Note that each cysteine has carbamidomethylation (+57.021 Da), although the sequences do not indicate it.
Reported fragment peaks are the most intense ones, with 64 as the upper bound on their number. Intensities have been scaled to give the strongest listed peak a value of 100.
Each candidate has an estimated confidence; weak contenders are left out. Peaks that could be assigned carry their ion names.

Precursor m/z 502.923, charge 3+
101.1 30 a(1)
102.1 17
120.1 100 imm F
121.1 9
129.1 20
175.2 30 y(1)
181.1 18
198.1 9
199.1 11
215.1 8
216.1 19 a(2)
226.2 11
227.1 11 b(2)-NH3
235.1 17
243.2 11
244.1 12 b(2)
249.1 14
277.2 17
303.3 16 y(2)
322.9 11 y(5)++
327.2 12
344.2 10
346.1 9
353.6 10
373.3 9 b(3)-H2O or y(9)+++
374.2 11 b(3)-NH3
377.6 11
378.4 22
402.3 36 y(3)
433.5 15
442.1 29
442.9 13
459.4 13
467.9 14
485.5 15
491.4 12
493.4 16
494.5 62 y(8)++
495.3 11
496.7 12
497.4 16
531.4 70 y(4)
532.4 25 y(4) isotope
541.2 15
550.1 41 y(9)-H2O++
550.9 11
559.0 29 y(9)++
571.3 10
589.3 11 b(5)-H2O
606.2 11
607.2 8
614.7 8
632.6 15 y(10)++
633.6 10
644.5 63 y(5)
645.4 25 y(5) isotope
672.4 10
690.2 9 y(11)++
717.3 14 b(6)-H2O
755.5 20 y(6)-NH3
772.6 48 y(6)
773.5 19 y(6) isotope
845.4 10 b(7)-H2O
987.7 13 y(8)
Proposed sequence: QDFESQQLEVKR (prob. 0.99)
Molecular formula: C64H103N19O23
Calculated mass: 1505.7474 Da
Intensity explained: 61%
Bonds covered: 10 of 11
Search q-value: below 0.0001
Source protein: Uncharacterized protein (TGME49_258090, S8GBZ2)
Location: 619-630
Protein's organism: Toxoplasma gondii
Precursor neutral mass: 1505.747 Da

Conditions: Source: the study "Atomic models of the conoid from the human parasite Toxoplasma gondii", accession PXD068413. This sample is of Toxoplasma gondii origin. Protein digestion was performed with trypsin. The experiment used Orbitrap Eclipse as its mass spectrometer. Fragments were measured at unit resolution, so match them within 0.5 m/z.